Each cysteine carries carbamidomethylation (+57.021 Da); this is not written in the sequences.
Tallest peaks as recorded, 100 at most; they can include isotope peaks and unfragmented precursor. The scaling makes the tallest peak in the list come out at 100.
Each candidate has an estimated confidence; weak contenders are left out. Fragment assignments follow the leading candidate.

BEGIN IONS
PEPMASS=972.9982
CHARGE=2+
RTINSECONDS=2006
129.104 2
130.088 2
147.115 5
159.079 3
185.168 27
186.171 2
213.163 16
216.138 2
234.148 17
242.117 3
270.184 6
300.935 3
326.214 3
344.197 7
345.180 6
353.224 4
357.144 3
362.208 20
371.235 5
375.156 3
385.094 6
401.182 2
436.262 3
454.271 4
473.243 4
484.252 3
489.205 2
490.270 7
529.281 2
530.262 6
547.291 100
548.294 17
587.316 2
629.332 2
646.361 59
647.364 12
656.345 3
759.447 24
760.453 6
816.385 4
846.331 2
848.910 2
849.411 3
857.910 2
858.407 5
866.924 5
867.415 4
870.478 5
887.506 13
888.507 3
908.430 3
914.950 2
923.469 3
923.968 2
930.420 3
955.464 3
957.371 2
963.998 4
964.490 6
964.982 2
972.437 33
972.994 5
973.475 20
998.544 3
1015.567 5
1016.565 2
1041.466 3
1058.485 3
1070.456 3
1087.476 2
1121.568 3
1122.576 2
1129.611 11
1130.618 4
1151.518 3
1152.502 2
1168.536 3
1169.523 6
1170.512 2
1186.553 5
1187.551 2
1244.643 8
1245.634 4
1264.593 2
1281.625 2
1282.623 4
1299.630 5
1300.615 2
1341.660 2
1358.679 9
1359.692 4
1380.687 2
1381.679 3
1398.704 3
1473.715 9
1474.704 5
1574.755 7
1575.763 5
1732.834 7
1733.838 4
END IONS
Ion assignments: 147.115 y1 +K | 234.148 y2 +S | 362.208 y3 +Q | 490.270 y4 +Q | 547.291 y5 +G | 646.361 y6 +V | 759.447 y7 +I | 887.506 y8 +Q | 1015.567 y9 +Q | 1129.611 y10 +N | 1244.643 y11 +D | 1358.679 y12 +N | 1473.715 y13 +D | 1574.755 y14 +T | 1732.834 y16 +GT | 866.924 y16^2+ | 923.469 y17^2+ +I | 213.163 b2 +VI | 270.184 b3 +G | 371.235 b4 +T | 587.316 b6 +TD | 816.385 b8 +ND | 930.420 b9 +N | 1058.485 b10 +Q | 1186.553 b11 +Q | 1299.630 b12 +I | 1398.704 b13 +V | 129.104 y1-H2O | 130.088 y1-NH3 | 216.138 y2-H2O | 344.197 y3-H2O | 345.180 y3-NH3 | 473.243 y4-NH3 | 529.281 y5-H2O | 530.262 y5-NH3 | 629.332 y6-NH3 | 870.478 y8-NH3 | 998.544 y9-NH3 | 1341.660 y12-NH3 | 857.910 y16-H2O^2+ | 858.407 y16-NH3^2+ | 914.950 y17-NH3^2+ | 353.224 b4-H2O | 454.271 b5-H2O | 1041.466 b10-NH3 | 1168.536 b11-H2O | 1169.523 b11-NH3 | 1281.625 b12-H2O | 1380.687 b13-H2O | 1381.679 b13-NH3 | 185.168 a2 | 963.998 precursor-H2O^2+ | 964.490 precursor-NH3^2+ | 972.994 precursor^2+ | 159.079 internal-GT | 375.156 internal-GTTD | 401.182 internal-GQQS | 186.171 a2 13C | 548.294 y5 13C | 647.364 y6 13C | 760.453 y7 13C | 888.507 y8 13C | 923.968 y17^2+ 13C | 1016.565 y9 13C | 1130.618 y10 13C | 1187.551 b11 13C | 1359.692 y12 13C | 1575.763 y14 13C | 1733.838 y16 13C
Leading candidate: VIGTTDNDNQQIVGQQSK
Estimated confidence: 99%
Chemical formula: C79H133N25O32
Monoisotopic mass: 1943.9548 Da
Precursor error: +13.9 ppm
Bond coverage: 17 of 17
Protein match: histidine kinase (walK, A0A1D2K437)
Protein positions: 112-129
Species: Brochothrix thermosphacta
Precursor neutral mass: 1943.982 Da
Stretches of unproven order: none

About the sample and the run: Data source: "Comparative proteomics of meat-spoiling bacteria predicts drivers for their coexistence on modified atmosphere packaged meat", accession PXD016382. Protein cleavage by trypsin. Spectra from Q Exactive HF-X, fragmentation method HCD.